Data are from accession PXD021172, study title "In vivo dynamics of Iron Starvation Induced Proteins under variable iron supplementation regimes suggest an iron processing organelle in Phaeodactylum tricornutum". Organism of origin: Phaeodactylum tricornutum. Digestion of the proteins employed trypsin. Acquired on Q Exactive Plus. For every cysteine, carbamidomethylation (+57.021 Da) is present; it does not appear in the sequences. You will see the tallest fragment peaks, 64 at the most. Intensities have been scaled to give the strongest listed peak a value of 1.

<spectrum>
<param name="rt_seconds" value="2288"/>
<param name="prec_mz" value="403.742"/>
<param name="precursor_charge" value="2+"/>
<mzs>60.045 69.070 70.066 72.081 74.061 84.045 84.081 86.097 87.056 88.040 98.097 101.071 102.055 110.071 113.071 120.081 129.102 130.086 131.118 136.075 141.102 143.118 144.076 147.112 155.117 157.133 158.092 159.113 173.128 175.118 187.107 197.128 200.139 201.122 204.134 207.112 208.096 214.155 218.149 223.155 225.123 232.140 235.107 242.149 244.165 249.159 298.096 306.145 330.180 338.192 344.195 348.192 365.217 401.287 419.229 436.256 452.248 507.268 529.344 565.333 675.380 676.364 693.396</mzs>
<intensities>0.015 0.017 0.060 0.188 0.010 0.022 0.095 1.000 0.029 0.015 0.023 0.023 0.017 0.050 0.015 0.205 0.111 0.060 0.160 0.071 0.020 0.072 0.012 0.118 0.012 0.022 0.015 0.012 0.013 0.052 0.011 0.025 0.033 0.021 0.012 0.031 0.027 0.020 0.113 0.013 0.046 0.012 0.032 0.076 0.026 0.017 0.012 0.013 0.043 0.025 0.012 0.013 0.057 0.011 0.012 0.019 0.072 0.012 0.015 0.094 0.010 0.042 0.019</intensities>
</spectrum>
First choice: LQLSFAK
Reliability: near certain
Modified residues: none; Theoretical neutral mass: 805.4698 Da; Explained intensity: 67%; Bond coverage: 6 of 6; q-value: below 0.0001; Protein: Uncharacterized protein (PHATRDRAFT_48121, B7G621); Position in protein: 1255-1261; Observed mass: 805.469 Da; Order not fixed by the main ion series: none
What each peak is: y1 (147.112), y2 (218.149), y3 (365.217), y4 (452.248), y5 (565.333), y6 (693.396), b2 (242.149), y1-18 (129.102), y1-17 (130.086), y2-18 (200.139), y2-17 (201.122), y3-17 (348.192), y6-18 (675.380), y6-17 (676.364), y6-18^2 (338.192), b2-17 (225.123), a2 (214.155), internal SF-28 (207.112), internal SF (235.107), internal SFA (306.145), internal LSFA (419.229), immonium S (60.045), immonium Q-17 (84.045), immonium K-17 (84.081), immonium L/I (86.097), immonium Q (101.071), immonium F (120.081)